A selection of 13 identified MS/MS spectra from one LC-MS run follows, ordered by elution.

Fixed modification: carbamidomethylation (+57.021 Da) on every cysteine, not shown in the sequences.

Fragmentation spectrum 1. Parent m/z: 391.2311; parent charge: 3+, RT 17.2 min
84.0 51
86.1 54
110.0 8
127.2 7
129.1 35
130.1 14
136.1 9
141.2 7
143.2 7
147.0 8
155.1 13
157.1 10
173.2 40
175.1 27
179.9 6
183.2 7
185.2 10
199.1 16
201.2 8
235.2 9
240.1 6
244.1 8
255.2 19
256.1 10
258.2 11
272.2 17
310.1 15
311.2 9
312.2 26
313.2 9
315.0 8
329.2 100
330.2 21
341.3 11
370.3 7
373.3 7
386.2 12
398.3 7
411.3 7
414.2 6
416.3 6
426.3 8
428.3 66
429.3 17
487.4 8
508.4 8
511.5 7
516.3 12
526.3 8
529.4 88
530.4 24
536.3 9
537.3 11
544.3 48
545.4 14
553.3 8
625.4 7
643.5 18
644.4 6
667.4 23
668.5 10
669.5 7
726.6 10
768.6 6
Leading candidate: KTGVTGVTVGPR
Reliability: 99%
Molecular formula: C50H90N16O16
From protein: Micronemal protein 4 (MIC4, Q9XZH7)
Protein positions: 366-377
Peaks accounted for: 175.1 y1, 272.2 y2, 329.2 y3, 428.3 y4, 529.4 y5, 315.0 y6²⁺, 386.2 b4, 487.4 b5, 544.3 b6, 643.5 b7, 255.2 y2-NH3, 312.2 y3-NH3, 411.3 y4-NH3, 667.4 y7-H2O, 526.3 b6-H2O, 625.4 b7-H2O, 429.3 y4 iso1, 530.4 y5 iso1, 545.4 b6 iso1, 644.4 b7 iso1, 668.5 y7-H2O iso1

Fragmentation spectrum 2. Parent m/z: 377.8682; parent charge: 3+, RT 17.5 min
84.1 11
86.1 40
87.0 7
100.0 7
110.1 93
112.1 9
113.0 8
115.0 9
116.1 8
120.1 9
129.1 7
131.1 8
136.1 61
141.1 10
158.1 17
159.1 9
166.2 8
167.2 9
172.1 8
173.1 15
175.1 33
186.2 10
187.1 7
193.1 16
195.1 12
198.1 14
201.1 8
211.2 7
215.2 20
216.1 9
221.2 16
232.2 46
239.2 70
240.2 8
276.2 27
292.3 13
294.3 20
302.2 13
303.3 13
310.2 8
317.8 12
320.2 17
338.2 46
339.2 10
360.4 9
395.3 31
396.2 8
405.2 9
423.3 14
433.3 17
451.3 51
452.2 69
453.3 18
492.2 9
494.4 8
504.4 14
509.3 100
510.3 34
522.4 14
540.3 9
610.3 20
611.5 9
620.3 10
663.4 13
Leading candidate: HTVLATGGYGR
Reliability: 99%
Molecular formula: C49H78N16O15
From protein: Succinate dehydrogenase [ubiquinone] flavoprotein subunit, mitochondrial (TGME49_215590, A0A125YI83)
Protein positions: 267-277
Peaks accounted for: 175.1 y1, 232.2 y2, 395.3 y3, 452.2 y4, 509.3 y5, 610.3 y6, 239.2 b2, 120.1 b2²⁺, 338.2 b3, 451.3 b4, 522.4 b5, 158.1 y1-NH3, 215.2 y2-NH3, 221.2 b2-H2O, 320.2 b3-H2O, 433.3 b4-H2O, 303.3 b6-H2O²⁺, 360.4 b8-H2O²⁺, 211.2 a2, 310.2 a3, 423.3 a4, 86.1 Imm-L/I, 110.1 Imm-H, 136.1 Imm-Y, 396.2 y3 iso1, 453.3 y4 iso1, 510.3 y5 iso1, 611.5 y6 iso1

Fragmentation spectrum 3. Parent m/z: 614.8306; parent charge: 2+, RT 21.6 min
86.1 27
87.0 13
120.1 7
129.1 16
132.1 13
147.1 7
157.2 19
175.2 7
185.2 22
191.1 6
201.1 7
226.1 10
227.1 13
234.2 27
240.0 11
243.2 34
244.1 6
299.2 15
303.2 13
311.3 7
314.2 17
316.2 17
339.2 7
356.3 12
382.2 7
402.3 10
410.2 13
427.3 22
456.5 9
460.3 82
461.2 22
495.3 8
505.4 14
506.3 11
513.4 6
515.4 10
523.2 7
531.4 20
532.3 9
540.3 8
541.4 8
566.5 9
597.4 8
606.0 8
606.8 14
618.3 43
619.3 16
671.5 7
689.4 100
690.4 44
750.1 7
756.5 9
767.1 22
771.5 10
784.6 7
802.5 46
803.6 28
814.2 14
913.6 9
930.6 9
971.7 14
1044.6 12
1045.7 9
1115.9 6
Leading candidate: LANQLASAPESK
Reliability: 99%
Molecular formula: C52H89N15O19
From protein: Uncharacterized protein (TGME49_313480, S8ERD7)
Protein positions: 749-760
Peaks accounted for: 147.1 y1, 234.2 y2, 460.3 y4, 531.4 y5, 618.3 y6, 689.4 y7, 802.5 y8, 930.6 y9, 1044.6 y10, 185.2 b2, 299.2 b3, 427.3 b4, 540.3 b5, 129.1 y1-H2O, 513.4 y5-H2O, 671.5 y7-H2O, 784.6 y8-H2O, 410.2 b4-NH3, 157.2 a2, 606.0 p-H2O²⁺, 461.2 y4 iso1, 532.3 y5 iso1, 619.3 y6 iso1, 690.4 y7 iso1, 803.6 y8 iso1, 1045.7 y10 iso1

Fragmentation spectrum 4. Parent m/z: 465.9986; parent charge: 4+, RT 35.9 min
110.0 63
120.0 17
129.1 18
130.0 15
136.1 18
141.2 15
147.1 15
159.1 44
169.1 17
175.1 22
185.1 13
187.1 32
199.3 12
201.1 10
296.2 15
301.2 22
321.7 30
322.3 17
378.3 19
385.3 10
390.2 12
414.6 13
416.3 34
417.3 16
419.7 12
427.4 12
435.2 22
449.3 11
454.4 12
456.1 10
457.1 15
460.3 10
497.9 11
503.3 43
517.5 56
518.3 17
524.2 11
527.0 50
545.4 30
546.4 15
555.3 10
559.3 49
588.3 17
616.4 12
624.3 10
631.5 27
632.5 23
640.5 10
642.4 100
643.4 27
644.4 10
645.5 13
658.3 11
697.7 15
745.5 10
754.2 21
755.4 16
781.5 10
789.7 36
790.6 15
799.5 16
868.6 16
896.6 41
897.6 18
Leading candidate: VSPALDRPFVHPESGPR
Reliability: 99%
Molecular formula: C83H129N25O24
From protein: GYF domain-containing protein (TGME49_315700, A0A125YLC1)
Protein positions: 444-460
Peaks accounted for: 175.1 y1, 416.3 y4, 545.4 y5, 642.4 y6, 321.7 y6²⁺, 697.7 y12²⁺, 754.2 y13²⁺, 503.3 y13³⁺, 789.7 y14²⁺, 527.0 y14³⁺, 559.3 y15³⁺, 187.1 b2, 159.1 a2, 110.0 Imm-H, 643.4 y6 iso1

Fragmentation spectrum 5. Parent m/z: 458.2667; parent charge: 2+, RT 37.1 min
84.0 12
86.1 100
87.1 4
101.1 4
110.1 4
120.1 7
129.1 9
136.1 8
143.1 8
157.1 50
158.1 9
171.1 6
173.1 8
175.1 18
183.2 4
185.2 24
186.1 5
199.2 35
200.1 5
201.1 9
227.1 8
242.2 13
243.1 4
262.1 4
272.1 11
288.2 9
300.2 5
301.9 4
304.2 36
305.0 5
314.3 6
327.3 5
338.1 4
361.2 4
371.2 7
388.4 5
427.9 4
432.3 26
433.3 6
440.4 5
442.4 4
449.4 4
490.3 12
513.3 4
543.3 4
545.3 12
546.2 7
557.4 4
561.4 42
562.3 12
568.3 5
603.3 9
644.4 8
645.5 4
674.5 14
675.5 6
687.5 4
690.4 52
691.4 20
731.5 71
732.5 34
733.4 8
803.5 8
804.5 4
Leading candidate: ALGLEAVSR
Reliability: 99%
Molecular formula: C39H70N12O13
From protein: Kinesin heavy chain, putative (TGME49_273560, A0A125YU28)
Protein positions: 881-889
Peaks accounted for: 175.1 y1, 262.1 y2, 361.2 y3, 432.3 y4, 561.4 y5, 674.5 y6, 731.5 y7, 185.2 b2, 242.2 b3, 543.3 y5-H2O, 157.1 a2, 327.3 a4, 449.4 p-H2O²⁺, 86.1 Imm-L/I, 433.3 y4 iso1, 562.3 y5 iso1, 675.5 y6 iso1, 732.5 y7 iso1

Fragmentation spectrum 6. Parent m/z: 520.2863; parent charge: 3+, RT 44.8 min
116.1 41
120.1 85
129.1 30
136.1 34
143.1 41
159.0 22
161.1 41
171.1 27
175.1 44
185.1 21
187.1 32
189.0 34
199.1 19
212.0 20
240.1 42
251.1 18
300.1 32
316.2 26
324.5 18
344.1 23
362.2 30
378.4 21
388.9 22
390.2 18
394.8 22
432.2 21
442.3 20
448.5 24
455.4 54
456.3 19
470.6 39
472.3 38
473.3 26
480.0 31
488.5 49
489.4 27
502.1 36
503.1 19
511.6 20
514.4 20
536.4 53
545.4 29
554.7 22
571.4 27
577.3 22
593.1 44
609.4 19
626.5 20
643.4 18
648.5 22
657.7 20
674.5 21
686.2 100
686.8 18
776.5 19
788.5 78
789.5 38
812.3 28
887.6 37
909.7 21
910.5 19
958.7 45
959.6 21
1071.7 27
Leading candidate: STGEILAVNEIREK
Reliability: 99%
Molecular formula: C66H115N19O24
From protein: 60S ribosomal protein L18a (RPL18A, A0A125YSP5)
Protein positions: 61-74
Peaks accounted for: 432.2 y3, 545.4 y4, 674.5 y5, 788.5 y6, 394.8 y6²⁺, 887.6 y7, 958.7 y8, 480.0 y8²⁺, 1071.7 y9, 536.4 y9²⁺, 593.1 y10²⁺, 657.7 y11²⁺, 686.2 y12²⁺, 189.0 b2, 488.5 b5, 129.1 y1-H2O, 171.1 b2-H2O, 161.1 a2, 514.4 p-H2O³⁺, 789.5 y6 iso1, 959.6 y8 iso1

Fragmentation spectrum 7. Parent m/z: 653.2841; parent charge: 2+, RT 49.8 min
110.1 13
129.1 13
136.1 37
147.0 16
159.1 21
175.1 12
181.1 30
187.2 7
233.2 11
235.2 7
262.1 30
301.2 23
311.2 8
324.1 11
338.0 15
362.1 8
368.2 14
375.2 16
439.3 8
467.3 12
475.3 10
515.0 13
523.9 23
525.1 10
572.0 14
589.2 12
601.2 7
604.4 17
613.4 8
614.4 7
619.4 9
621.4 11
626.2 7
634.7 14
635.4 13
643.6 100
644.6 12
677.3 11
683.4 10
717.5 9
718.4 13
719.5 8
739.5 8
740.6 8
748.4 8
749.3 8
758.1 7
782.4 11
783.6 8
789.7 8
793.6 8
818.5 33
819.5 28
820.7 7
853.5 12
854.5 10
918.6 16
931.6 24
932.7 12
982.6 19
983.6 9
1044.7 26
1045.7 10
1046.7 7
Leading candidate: YCEAVM(ox)DFVR
Reliability: 90%
Molecular formula: C56H84N14O18S2
From protein: Immune mapped protein 2 N-terminal domain-containing protein (TGME49_232280, S8F5Z1)
Protein positions: 112-121
Peaks accounted for: 175.1 y1, 683.4 y5, 782.4 y6, 853.5 y7, 982.6 y8, 572.0 y9²⁺, 324.1 b2, 983.6 y8 iso1

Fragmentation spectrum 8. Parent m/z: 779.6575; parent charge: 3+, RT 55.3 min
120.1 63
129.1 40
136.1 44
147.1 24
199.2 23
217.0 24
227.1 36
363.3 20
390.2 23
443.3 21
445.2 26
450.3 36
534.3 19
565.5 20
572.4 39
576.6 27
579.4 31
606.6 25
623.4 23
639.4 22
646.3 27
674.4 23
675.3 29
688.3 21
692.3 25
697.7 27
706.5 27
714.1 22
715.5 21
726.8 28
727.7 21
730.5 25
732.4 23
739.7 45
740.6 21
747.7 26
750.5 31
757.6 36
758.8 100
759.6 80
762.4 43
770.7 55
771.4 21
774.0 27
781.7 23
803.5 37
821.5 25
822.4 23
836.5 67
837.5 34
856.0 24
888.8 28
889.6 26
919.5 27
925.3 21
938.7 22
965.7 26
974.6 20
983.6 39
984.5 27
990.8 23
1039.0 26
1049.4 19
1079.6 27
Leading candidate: DTVEM(ox)TGAPEFCM(ox)GSIESSEK
Reliability: 99%
Molecular formula: C94H149N23O40S3
From protein: Inositol polyphosphate-related phosphatase domain-containing protein (TGME49_202200, S8GNW3)
Protein positions: 518-538
Peaks accounted for: 147.1 y1, 363.3 y3, 450.3 y4, 579.4 y5, 836.5 y8, 983.6 y9, 572.4 y10²⁺, 758.8 y13²⁺, 445.2 b4, 750.5 b7, 821.5 b8, 762.4 y7-NH3, 199.2 b2-H2O, 732.4 b7-H2O, 774.0 p-H2O³⁺, 120.1 Imm-F, 837.5 y8 iso1, 984.5 y9 iso1

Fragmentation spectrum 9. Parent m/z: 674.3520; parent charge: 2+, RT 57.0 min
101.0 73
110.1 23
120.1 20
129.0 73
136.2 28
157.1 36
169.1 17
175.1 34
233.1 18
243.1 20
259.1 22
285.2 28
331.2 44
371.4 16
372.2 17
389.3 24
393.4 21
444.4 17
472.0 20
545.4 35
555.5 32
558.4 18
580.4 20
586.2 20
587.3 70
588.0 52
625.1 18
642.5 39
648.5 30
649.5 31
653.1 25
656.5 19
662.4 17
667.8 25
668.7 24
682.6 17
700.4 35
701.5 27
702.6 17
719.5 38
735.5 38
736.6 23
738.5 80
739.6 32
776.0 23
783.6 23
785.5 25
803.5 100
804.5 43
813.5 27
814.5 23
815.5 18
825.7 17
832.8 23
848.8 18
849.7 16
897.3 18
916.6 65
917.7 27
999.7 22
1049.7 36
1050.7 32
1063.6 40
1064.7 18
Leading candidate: GVQM(ox)LEETIGVR
Reliability: 99%
Molecular formula: C56H98N16O20S
From protein: Uncharacterized protein (TGME49_244600, S8GPT0)
Protein positions: 472-483
Peaks accounted for: 175.1 y1, 331.2 y3, 444.4 y4, 545.4 y5, 803.5 y7, 916.6 y8, 1063.6 y9, 157.1 b2, 285.2 b3, 129.0 a2, 804.5 y7 iso1, 917.7 y8 iso1, 1064.7 y9 iso1

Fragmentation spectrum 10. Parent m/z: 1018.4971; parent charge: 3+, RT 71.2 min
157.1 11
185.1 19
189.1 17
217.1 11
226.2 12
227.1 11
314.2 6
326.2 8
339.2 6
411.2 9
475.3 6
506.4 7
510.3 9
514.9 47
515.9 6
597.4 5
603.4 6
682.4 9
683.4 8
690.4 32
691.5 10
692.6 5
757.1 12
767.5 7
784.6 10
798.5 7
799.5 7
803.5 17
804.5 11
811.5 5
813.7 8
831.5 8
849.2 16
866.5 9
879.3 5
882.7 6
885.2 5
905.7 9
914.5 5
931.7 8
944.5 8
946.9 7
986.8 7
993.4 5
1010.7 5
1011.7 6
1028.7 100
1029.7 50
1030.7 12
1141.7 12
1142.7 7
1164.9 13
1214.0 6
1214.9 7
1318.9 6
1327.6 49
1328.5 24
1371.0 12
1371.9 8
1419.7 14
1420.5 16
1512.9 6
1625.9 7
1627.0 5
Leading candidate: SEPSPEVSGLVKEEEEGELPQISQEQAK
Reliability: 99%
Molecular formula: C129H209N33O52
From protein: Uncharacterized protein (TGME49_225690, S8G5U5)
Protein positions: 1064-1091
Peaks accounted for: 475.3 y4, 603.4 y5, 690.4 y6, 803.5 y7, 931.7 y8, 1028.7 y9, 514.9 y9²⁺, 1141.7 y10, 986.8 y17²⁺, 1164.9 y21²⁺, 885.2 y24³⁺, 1371.0 y25²⁺, 1419.7 y26²⁺, 217.1 b2, 314.2 b3, 799.5 b15²⁺, 1010.7 y9-H2O, 1011.7 y9-NH3, 784.6 y14-H2O²⁺, 849.2 y15-H2O²⁺, 189.1 a2, 1327.6 y24²⁺ or y12, 691.5 y6 iso1, 804.5 y7 iso1, 1029.7 y9 iso1, 1142.7 y10 iso1

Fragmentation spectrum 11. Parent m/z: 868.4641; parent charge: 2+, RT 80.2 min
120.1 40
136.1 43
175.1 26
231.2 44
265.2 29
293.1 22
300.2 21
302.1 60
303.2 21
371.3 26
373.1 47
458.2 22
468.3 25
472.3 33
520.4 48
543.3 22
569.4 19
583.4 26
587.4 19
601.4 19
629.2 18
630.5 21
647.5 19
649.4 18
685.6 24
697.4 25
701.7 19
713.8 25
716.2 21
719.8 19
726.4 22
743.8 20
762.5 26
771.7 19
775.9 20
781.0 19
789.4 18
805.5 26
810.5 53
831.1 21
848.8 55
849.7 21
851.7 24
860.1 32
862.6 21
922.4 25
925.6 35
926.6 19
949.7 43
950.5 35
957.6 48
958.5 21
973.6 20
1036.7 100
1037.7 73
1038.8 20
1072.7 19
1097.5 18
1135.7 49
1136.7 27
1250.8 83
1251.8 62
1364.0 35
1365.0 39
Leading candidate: TEAALDVSTYNVALLR
Reliability: 99%
Molecular formula: C76H126N20O26
From protein: Uncharacterized protein (TGME49_219710, S8FZD4)
Protein positions: 154-169
Peaks accounted for: 175.1 y1, 472.3 y4, 685.6 y6, 848.8 y7, 949.7 y8, 1036.7 y9, 1135.7 y10, 1250.8 y11, 1364.0 y12, 231.2 b2, 302.1 b3, 373.1 b4, 601.4 b6, 468.3 b5-H2O, 583.4 b6-H2O, 458.2 a5, 136.1 Imm-Y, 849.7 y7 iso1, 1037.7 y9 iso1, 1136.7 y10 iso1, 1251.8 y11 iso1

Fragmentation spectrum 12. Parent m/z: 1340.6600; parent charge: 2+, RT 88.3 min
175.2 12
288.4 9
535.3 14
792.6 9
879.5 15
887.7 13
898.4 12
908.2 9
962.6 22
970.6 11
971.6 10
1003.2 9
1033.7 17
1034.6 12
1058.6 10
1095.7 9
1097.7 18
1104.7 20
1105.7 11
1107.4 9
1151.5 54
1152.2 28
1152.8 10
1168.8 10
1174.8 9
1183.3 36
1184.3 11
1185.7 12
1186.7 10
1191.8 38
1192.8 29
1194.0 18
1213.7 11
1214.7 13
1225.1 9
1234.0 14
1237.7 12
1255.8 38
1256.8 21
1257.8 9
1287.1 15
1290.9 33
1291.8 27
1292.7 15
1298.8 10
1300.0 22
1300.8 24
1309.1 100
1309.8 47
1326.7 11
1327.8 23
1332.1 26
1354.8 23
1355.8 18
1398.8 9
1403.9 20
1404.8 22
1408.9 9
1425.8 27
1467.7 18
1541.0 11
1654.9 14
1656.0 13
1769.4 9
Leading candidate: LTTPTYGDLNHLVSAAM(ox)SGVTCSLR
Reliability: 99%
Molecular formula: C113H186N32O39S2
Peaks accounted for: 175.2 y1, 535.3 y4, 792.6 y7, 879.5 y8, 1097.7 y10, 1168.8 y11, 1255.8 y12, 1354.8 y13, 1467.7 y14, 1183.3 y22²⁺, 1234.0 y23²⁺, 962.6 b9, 1213.7 b11, 1326.7 b12, 1425.8 b13, 1654.9 b16, 1237.7 y12-H2O, 1058.6 b10-H2O, 1309.8 b12-NH3, 1408.9 b13-NH3, 1185.7 a11, 1298.8 a12, 288.4 y2 or a3, 1332.1 p-H2O²⁺, 1256.8 y12 iso1, 1355.8 y13 iso1, 1656.0 b16 iso1

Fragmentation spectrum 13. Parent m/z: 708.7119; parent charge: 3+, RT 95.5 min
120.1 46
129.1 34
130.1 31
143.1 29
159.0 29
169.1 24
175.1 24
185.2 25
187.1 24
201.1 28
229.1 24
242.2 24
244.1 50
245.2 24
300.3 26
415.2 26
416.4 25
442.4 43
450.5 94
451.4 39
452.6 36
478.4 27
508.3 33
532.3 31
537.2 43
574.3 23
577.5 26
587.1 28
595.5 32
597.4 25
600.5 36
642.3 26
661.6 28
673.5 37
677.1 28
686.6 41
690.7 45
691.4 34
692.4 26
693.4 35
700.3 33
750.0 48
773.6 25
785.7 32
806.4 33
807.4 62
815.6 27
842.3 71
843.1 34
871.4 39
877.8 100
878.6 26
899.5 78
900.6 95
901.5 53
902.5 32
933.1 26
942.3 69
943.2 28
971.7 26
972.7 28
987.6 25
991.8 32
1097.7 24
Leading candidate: AAVEAALDALAEKVQEAAEPK
Reliability: 99%
Molecular formula: C92H154N24O33
From protein: Citrate synthase (TGME49_268890, S8GIJ1)
Protein positions: 105-125
Peaks accounted for: 244.1 y2, 187.1 y3²⁺, 871.4 y8, 600.5 y11²⁺, 750.0 y14²⁺, 806.4 y15²⁺, 842.3 y16²⁺, 877.8 y17²⁺, 942.3 y18²⁺, 991.8 y19²⁺, 661.6 y19³⁺, 143.1 b2, 242.2 b3, 442.4 b5, 677.1 b14²⁺, 129.1 y1-H2O

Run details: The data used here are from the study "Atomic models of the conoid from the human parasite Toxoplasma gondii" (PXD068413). The sample was taken from Toxoplasma gondii. Cryo-EM structures of the Toxoplasma gondii conoid complexes were determined and conoid proteins identified. Proteomics of isolated conoid preparations (gel-separated, pooled sections) supported protein identification; a single run is deposited. Isolated conoid preparation run on 12% Bis-Tris SDS-PAGE, lanes cut into three sections and pooled, in-gel trypsin digestion; 2 h gradient on C18 CSH nanocolumn, Orbitrap Eclipse OT-IT-HCD. Proteolysis was carried out with trypsin. The instrument in this experiment was Orbitrap Eclipse. The fragment scans are low resolution (about ±0.5 m/z).